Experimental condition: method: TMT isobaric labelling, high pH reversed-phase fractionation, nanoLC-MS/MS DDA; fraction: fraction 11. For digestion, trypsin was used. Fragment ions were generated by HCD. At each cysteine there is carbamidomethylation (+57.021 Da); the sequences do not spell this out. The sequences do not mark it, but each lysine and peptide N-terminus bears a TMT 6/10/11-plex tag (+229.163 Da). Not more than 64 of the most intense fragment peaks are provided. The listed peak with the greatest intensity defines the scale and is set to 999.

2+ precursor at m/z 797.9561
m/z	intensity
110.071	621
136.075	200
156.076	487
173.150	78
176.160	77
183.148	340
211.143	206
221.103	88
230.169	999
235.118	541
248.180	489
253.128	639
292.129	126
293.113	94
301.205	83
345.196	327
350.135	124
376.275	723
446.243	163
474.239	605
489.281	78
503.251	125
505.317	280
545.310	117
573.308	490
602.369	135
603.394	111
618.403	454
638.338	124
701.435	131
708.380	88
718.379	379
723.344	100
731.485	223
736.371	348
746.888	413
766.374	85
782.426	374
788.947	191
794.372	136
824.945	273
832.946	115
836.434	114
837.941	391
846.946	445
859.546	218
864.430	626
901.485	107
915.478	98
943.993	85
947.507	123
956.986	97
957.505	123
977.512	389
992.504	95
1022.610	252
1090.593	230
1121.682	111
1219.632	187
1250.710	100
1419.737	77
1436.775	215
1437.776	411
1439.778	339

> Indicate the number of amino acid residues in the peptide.
Number of residues: 9.

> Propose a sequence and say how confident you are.
DEVYQILEK (0.99)

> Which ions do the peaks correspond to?
imm. Y = 136.075, cleaved tag = 230.169, b1 = 345.196, y1 = 376.275, a2 = 446.243, b2 = 474.239, y2 = 505.317, a3 = 545.310, b3 = 573.308, y3 = 618.403, a4 = 708.380, y4 = 731.485, b4 = 736.371, precursor-H2O++ = 788.947, a5 = 836.434, y5 = 859.546, b5 = 864.430, b6 = 977.512, y6 = 1022.610, b7 = 1090.593, y7 = 1121.682, b8 = 1219.632, y8 = 1250.710